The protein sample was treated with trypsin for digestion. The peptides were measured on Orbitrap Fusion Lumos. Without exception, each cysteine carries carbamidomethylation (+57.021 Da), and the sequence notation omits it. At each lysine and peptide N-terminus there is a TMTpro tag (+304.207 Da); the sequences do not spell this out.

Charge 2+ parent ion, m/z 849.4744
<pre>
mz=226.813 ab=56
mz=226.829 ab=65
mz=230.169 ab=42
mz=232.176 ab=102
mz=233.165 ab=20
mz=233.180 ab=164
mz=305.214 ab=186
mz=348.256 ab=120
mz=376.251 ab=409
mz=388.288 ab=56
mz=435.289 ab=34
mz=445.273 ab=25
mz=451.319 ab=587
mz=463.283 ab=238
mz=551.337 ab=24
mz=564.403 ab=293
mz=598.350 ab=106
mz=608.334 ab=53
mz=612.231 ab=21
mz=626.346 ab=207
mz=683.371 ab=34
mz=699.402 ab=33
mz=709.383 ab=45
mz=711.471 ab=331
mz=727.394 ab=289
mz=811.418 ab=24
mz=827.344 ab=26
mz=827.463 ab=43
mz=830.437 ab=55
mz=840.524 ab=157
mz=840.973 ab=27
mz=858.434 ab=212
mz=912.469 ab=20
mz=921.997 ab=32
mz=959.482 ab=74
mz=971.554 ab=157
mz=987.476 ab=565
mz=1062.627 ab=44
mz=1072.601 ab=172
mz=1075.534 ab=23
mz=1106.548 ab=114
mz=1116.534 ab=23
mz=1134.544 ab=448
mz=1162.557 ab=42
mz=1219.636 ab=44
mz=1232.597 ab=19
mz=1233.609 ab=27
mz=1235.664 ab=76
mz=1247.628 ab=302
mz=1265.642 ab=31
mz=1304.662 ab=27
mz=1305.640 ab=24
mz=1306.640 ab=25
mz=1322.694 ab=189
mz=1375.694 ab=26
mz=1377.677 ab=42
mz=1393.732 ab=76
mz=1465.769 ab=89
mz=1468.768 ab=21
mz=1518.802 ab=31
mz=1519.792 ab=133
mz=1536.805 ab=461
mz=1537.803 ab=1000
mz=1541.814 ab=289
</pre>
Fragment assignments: 305.214 = cleaved tag, 348.256 = a1+, 376.251 = b1+, 435.289 = a2+, 445.273 = b2-H2O+, 451.319 = y1+, 463.283 = b2+, 564.403 = y2+, 598.350 = a3+, 608.334 = b3-H2O+, 626.346 = b3+, 699.402 = a4+, 709.383 = b4-H2O+, 711.471 = y3+, 727.394 = b4+, 830.437 = a5+, 858.434 = b5+, 959.482 = a6+, 971.554 = y5+, 987.476 = b6+, 1072.601 = y6+, 1106.548 = a7+, 1116.534 = b7-H2O+, 1134.544 = b7+, 1219.636 = a8+, 1235.664 = y7+, 1247.628 = b8+, 1322.694 = y8+
Call: ASYTMEFLK
Probability: 0.99
Modified residues: only the fixed ones
Calculated mass: 1696.9355 Da
Intensity explained: 62%
Measured neutral mass: 1696.934 Da
Residues the ladder does not order: none